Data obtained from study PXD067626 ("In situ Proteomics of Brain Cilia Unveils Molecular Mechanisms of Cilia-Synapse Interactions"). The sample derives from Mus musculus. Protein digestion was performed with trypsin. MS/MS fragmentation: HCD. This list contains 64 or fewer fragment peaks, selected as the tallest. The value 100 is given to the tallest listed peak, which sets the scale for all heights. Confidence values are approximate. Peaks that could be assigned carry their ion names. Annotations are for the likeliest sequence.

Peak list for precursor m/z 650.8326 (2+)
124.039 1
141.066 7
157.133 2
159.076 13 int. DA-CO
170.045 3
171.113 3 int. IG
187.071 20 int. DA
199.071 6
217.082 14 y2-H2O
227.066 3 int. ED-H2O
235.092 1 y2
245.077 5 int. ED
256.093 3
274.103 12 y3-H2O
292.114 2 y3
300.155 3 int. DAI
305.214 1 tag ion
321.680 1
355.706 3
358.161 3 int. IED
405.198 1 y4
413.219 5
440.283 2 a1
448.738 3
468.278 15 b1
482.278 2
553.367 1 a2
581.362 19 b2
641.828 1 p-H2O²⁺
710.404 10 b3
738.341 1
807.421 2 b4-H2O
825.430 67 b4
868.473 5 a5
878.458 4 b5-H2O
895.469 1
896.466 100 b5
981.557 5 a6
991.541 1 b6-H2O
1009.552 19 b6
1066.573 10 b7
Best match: (tmtpro)-YIEDAIGES
How sure: 0.99
Explained intensity: 90%
Cleavages seen: 7 of 8
Residues the ladder does not order: E8-S9